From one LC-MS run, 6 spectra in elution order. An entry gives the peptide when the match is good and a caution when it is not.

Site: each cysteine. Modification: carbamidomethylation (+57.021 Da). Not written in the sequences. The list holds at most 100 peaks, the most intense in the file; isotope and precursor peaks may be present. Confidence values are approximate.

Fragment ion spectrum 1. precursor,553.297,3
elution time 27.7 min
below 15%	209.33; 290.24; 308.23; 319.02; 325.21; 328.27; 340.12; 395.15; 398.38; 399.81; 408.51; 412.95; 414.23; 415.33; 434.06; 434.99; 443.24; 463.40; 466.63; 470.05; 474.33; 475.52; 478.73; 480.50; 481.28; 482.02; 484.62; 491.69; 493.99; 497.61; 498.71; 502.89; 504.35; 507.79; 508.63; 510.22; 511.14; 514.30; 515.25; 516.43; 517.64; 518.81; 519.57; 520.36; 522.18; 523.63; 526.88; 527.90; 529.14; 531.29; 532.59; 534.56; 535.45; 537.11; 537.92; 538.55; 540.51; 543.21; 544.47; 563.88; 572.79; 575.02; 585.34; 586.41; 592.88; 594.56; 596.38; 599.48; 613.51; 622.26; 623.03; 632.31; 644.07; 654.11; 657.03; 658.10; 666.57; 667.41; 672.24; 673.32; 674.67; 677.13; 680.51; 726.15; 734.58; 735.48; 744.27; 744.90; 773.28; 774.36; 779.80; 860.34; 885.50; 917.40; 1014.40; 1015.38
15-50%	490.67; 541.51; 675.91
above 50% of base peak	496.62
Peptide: VAHSDK(+6)PGSTSAVSFR(+6)
Est. probability: 99%
Mods: a heavy SILAC label on K6 and a heavy SILAC label on R16
Residues the ladder does not order: P7-T10, S14-R16
Peaks accounted for: 415.33 -> y3+, 514.30 -> y4+, 585.34 -> y5+, 672.24 -> y6+, 1014.40 -> y10+, 507.79 -> y10++, 575.02 -> y11++, 632.31 -> y12++, 675.91 -> y13++, 744.27 -> y14++, 496.62 -> y14+++, 520.36 -> y15+++, 308.23 -> b3+, 735.48 -> y14-H2O++, 490.67 -> y14-H2O+++, 484.62 -> b10-H2O++, 515.25 -> y4+ isotope, 586.41 -> y5+ isotope, 673.32 -> y6+ isotope, 1015.38 -> y10+ isotope

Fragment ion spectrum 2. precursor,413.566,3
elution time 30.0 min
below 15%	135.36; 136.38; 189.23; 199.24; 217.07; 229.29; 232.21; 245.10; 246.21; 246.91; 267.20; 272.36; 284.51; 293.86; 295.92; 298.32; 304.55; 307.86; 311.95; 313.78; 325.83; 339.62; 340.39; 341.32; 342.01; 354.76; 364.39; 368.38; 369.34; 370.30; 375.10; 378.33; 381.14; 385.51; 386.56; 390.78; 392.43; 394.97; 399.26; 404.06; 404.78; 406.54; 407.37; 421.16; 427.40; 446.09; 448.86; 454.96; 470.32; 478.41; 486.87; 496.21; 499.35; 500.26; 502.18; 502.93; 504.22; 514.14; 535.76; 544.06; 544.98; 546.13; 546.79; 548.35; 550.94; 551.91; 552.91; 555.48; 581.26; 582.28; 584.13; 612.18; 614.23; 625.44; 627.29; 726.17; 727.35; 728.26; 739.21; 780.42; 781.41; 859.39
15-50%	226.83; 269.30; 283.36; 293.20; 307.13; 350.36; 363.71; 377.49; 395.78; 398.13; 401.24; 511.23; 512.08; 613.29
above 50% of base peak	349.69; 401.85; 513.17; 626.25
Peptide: HK(+6)PMLIDMNK(+6)
Est. probability: 99%
Mods: a heavy SILAC label on K2 and a heavy SILAC label on K10
Residues the ladder does not order: H1-M4
Peaks accounted for: 267.20 -> y2+, 398.13 -> y3+, 513.17 -> y4+, 626.25 -> y5+, 313.78 -> y5++, 739.21 -> y6+, 500.26 -> b4+, 613.29 -> b5+, 307.13 -> b5++, 363.71 -> b6++, 421.16 -> b7++, 486.87 -> b8++, 544.06 -> b9++, 399.26 -> y3+ isotope, 514.14 -> y4+ isotope, 614.23 -> b5+ isotope, 627.29 -> y5+ isotope

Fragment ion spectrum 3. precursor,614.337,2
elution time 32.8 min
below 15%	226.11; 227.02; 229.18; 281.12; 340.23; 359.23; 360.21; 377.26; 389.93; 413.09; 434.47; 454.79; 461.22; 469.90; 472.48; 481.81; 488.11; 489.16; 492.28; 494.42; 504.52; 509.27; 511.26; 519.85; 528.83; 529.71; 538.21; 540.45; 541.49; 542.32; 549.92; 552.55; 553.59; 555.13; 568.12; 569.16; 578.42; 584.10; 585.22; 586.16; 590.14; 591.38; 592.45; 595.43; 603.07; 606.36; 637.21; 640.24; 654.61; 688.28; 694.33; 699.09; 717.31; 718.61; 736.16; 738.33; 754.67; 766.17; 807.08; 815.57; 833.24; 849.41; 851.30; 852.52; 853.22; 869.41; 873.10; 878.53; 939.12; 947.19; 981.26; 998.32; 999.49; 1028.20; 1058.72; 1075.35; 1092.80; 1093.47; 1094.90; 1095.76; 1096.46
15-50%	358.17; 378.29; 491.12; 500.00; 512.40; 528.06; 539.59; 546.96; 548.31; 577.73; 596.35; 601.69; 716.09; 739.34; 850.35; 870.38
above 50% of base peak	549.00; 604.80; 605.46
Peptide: MPEMNIK(+6)PQK(+6)
Est. probability: 99%
Mods: a heavy SILAC label on K7 and a heavy SILAC label on K10
Residues the ladder does not order: none
Peaks accounted for: 281.12 -> y2+, 378.29 -> y3+, 512.40 -> y4+, 739.34 -> y6+, 870.38 -> y7+, 999.49 -> y8+, 1096.46 -> y9+, 549.00 -> y9++, 358.17 -> b3+, 489.16 -> b4+, 603.07 -> b5+, 716.09 -> b6+, 850.35 -> b7+, 1075.35 -> b9+, 360.21 -> y3-H2O+, 585.22 -> b5-H2O+, 699.09 -> b6-NH3+, 833.24 -> b7-NH3+, 688.28 -> a6+, 605.46 -> prec-H2O++, 359.23 -> b3+ isotope, 851.30 -> b7+ isotope

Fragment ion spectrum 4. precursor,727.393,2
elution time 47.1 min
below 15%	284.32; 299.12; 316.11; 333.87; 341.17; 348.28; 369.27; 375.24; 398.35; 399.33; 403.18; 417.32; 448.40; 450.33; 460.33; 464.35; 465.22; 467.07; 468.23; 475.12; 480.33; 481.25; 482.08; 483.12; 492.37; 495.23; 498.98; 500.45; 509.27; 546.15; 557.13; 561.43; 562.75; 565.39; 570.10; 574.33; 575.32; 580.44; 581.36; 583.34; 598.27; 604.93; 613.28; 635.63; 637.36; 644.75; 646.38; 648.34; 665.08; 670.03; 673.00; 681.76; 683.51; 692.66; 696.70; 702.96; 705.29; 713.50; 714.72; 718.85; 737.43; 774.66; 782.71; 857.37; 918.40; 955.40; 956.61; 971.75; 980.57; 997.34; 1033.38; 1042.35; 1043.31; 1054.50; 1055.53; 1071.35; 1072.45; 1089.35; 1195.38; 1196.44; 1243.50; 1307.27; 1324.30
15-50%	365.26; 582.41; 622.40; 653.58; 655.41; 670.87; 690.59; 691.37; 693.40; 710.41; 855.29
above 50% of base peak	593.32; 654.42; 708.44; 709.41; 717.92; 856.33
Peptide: LPSNSVYAGTVPSR(+6)
Est. probability: 99%
Mods: a heavy SILAC label on R14
Residues the ladder does not order: S3-N4, P12-R14
Peaks accounted for: 365.26 -> y3+, 464.35 -> y4+, 565.39 -> y5+, 622.40 -> y6+, 693.40 -> y7+, 856.33 -> y8+, 955.40 -> y9+, 1042.35 -> y10+, 1243.50 -> y12+, 670.87 -> y13++, 598.27 -> b6+, 1089.35 -> b11+, 348.28 -> y3-NH3+, 482.08 -> b5-NH3+, 580.44 -> b6-H2O+, 717.92 -> prec-H2O++, 857.37 -> y8+ isotope, 1043.31 -> y10+ isotope

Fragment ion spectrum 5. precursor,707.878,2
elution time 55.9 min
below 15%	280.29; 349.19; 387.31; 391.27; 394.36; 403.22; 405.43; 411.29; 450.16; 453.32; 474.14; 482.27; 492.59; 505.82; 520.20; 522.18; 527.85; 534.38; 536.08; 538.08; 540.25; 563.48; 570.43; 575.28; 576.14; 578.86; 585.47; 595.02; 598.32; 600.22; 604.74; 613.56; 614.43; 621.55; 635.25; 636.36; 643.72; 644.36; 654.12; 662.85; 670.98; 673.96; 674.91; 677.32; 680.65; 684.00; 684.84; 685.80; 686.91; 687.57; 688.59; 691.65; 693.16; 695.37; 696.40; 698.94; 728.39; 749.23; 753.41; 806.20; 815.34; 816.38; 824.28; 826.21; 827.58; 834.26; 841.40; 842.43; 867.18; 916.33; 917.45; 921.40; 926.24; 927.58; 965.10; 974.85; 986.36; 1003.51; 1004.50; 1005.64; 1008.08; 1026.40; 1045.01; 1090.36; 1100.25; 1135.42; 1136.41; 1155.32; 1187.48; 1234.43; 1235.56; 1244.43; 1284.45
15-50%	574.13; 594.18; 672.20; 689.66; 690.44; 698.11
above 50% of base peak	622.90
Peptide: AVGPSSTQLYMVR(+6)
Est. probability: 99%
Mods: a heavy SILAC label on R13
Residues the ladder does not order: P4-S5
Peaks accounted for: 280.29 -> y2+, 411.29 -> y3+, 574.13 -> y4+, 815.34 -> y6+, 916.33 -> y7+, 1003.51 -> y8+, 1187.48 -> y10+, 594.18 -> y10++, 622.90 -> y11++, 672.20 -> y12++, 600.22 -> b7+, 728.39 -> b8+, 841.40 -> b9+, 1135.42 -> b11+, 1234.43 -> b12+, 824.28 -> b9-NH3+, 575.28 -> y4+ isotope, 816.38 -> y6+ isotope, 842.43 -> b9+ isotope, 917.45 -> y7+ isotope, 1136.41 -> b11+ isotope, 1235.56 -> b12+ isotope

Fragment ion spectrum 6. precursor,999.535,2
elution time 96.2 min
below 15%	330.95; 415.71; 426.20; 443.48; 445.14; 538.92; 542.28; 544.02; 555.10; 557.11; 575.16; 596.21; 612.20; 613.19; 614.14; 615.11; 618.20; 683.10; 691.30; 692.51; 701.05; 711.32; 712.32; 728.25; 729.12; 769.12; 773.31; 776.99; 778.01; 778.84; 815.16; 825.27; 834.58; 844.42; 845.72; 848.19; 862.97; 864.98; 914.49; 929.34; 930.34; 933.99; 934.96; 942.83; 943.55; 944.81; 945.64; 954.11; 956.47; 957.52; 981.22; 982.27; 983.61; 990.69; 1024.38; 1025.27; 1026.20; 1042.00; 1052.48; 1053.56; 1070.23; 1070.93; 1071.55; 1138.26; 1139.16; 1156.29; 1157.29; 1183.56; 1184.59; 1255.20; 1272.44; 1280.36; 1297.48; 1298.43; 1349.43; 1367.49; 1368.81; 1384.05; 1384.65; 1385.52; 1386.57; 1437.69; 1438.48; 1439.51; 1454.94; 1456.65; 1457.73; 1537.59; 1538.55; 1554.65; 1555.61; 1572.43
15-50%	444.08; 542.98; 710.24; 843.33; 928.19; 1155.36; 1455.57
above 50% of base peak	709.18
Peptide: none found

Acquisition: The origin of the sample is Mus musculus. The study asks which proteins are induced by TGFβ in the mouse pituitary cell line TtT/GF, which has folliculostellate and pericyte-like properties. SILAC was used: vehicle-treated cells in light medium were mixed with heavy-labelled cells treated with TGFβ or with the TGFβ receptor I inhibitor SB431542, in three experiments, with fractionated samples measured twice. Sample details: strain: TtT/GF; material: cultured cells; silac mix: vehicle (light) and SB431542 TGFβ receptor I inhibitor (heavy); fraction: fraction 22. Digestion was done with trypsin. Instrument = LTQ Orbitrap. MS2 resolution: low (0.5 m/z tolerance).